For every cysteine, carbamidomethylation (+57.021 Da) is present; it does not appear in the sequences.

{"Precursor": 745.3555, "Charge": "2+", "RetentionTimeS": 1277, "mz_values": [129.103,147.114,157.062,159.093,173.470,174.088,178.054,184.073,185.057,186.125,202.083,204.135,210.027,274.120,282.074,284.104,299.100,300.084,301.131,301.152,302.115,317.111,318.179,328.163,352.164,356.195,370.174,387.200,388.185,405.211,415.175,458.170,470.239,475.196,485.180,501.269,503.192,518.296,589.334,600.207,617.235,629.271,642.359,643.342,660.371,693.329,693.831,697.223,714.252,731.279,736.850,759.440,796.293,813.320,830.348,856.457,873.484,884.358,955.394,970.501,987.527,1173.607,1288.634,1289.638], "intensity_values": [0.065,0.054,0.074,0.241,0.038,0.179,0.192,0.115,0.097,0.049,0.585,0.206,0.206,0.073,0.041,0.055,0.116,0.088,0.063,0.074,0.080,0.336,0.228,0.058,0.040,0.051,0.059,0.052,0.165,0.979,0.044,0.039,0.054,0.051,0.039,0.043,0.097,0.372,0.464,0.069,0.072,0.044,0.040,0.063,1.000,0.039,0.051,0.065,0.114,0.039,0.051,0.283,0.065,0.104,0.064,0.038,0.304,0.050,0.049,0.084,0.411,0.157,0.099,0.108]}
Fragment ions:
m/z 129.103: y1-H2O
m/z 147.114: y1
m/z 159.093: imm. W
m/z 174.088: a2
m/z 184.073: b2-H2O
m/z 185.057: b2-NH3
m/z 186.125: y2-H2O
m/z 202.083: b2
m/z 204.135: y2
m/z 274.120: int. DW-CO
m/z 299.100: b3-H2O
m/z 300.084: b3-NH3
m/z 301.131: int. WN
m/z 301.152: y3-NH3
m/z 302.115: int. DW
m/z 317.111: b3
m/z 318.179: y3
m/z 328.163: int. NNV
m/z 356.195: int. NVAA
m/z 387.200: y4-H2O
m/z 388.185: y4-NH3
m/z 405.211: y4
m/z 415.175: int. WNN
m/z 475.196: a4
m/z 485.180: b4-H2O
m/z 501.269: y5-NH3
m/z 503.192: b4
m/z 518.296: y5
m/z 589.334: y6
m/z 600.207: b5-NH3
m/z 617.235: b5
m/z 642.359: y7-H2O
m/z 643.342: y7-NH3
m/z 660.371: y7
m/z 714.252: b6-NH3
m/z 731.279: b6
m/z 736.850: parent-NH3^2
m/z 759.440: y8
m/z 813.320: b7-NH3
m/z 830.348: b7
m/z 856.457: y9-NH3
m/z 873.484: y9
m/z 884.358: b8-NH3
m/z 955.394: b9-NH3
m/z 970.501: y10-NH3
m/z 987.527: y10
m/z 1173.607: y11
m/z 1288.634: y12
m/z 1289.638: y12+i
Putative peptide: NSDWNNVAAISNGK, secure, 99%
Mods: none
Formula: C62H96N20O23
Matched intensity: 89%
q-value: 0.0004
Neutral mass: 1488.696 Da

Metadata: Sample organism: Candidatus Kuenenia stuttgartensis. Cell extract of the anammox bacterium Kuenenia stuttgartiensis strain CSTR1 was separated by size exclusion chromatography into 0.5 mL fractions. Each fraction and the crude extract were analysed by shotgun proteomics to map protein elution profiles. The sample: run type: fraction series; strain: CSTR1; material: cell extract; extract: size exclusion fraction F18 (0.5 mL); fraction: F18. The proteins underwent trypsin digestion. Fragment spectra were generated by HCD and measured on Orbitrap Fusion.